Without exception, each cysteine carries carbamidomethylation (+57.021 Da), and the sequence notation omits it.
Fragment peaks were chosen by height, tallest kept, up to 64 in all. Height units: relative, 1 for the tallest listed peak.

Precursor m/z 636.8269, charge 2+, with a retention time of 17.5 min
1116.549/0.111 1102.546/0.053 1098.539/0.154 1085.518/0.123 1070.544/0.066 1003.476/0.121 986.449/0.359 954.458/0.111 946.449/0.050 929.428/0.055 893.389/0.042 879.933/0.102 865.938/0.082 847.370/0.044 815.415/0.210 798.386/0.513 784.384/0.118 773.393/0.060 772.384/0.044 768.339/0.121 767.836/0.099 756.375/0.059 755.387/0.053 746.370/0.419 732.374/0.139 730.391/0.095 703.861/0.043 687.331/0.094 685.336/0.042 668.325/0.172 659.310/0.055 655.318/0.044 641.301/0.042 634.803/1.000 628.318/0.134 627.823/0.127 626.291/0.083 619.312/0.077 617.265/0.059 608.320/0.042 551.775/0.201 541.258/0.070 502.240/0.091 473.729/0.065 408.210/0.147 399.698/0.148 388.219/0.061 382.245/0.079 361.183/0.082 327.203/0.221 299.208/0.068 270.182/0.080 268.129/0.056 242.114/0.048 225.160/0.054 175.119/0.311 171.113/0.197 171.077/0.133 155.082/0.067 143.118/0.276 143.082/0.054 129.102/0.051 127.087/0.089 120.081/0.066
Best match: GIVGMP[+15.9949]GQRGER
Confidence in the match: confident
Elemental formula: C51H89N19O17S
Theoretical neutral mass: 1271.6405 Da
Mass error: -0.9 ppm
Explained intensity: 53%
Protein match: Collagen alpha-2(V) chain (Col5a2, Q3U962)
Residues: 991-1002
Taxon: Mus musculus
Interpreted peaks:
143.082: P[+15.9949]G-CO internal
143.118: a2
171.077: P[+15.9949]G internal
171.113: b2
175.119: y1
270.182: b3
299.208: a4
327.203: b4
361.183: y3
399.698: y7-NH3^2
408.210: y7^2
473.729: y8^2
502.240: y9^2
541.258: b11-NH3^2
551.775: y10^2
608.320: y11^2
627.823: precursor-H2O^2
628.318: b7
641.301: P[+15.9949]GQRGE internal
685.336: y6-NH3
756.375: b8
798.386: y7-NH3
815.415: y7
929.428: y8-NH3
946.449: y8
986.449: y9-NH3
1003.476: y9
1070.544: a11
1085.518: y10-NH3
1098.539: b11
1102.546: y10

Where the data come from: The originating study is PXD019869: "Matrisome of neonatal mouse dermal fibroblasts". Source species: Mus musculus. Sample conditions: material: extracellular matrix deposited by neonatal dermal fibroblasts; genotype: wild type; extract: decellularized matrix, urea solubilized, deglycosylated, Lys-C/trypsin digest. Enzyme used for proteolysis: trypsin. Measured on LTQ Orbitrap Velos.